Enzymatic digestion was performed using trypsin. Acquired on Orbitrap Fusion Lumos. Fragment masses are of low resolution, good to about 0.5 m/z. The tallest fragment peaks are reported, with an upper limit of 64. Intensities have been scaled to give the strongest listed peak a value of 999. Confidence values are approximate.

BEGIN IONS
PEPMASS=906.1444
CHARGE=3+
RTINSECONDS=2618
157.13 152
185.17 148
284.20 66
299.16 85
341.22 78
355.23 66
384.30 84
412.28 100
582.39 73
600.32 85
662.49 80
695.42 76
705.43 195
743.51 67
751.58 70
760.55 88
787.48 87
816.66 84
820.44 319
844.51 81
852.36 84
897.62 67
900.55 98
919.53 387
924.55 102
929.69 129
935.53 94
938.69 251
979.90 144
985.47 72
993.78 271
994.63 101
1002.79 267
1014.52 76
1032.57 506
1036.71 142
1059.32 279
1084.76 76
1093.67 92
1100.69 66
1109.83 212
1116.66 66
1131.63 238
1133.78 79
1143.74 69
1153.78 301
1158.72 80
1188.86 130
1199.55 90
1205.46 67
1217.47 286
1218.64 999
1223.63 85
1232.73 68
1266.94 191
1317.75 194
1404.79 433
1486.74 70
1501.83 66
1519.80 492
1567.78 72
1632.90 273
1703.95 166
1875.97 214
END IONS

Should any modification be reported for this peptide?
The answer is yes: carbamidomethylation on D10 and carbamidomethylation on C22.

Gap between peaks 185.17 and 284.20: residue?
Difference 99.03, in line with valine (V) (residue mass 99.07).

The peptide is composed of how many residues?
A total of 25 residues.

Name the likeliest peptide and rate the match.
AIVGASTLQD(cam)ALDSVSVLVDEC(cam)KIR - 90%

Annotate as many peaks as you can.
y5 = 705.43; y6 = 820.44; y7 = 919.53; y8 = 1032.57; y9 = 1131.63; y10 = 1218.64; y11 = 1317.75; y12 = 1404.79; y13 = 1519.80; y13^2+ = 760.55; y14 = 1632.90; y15 = 1703.95; y15^2+ = 852.36; y16 = 1875.97; y16^2+ = 938.69; y17^2+ = 1002.79; y18^2+ = 1059.32; y19^2+ = 1109.83; y21^2+ = 1188.86; y22^2+ = 1217.47; y23^2+ = 1266.94; b2 = 185.17; b3 = 284.20; b4 = 341.22; b5 = 412.28; b7 = 600.32; b11 = 1084.76; y8-18 = 1014.52; y13-18 = 1501.83; y13-18^2+ = 751.58; y16-18^2+ = 929.69; y19-18^2+ = 1100.69; b7-18 = 582.39; b8-18 = 695.42; b16-18 = 1567.78; a5 = 384.30; a10 = 985.47; a2 or y1-18 = 157.13; precursor-18^3+ = 900.55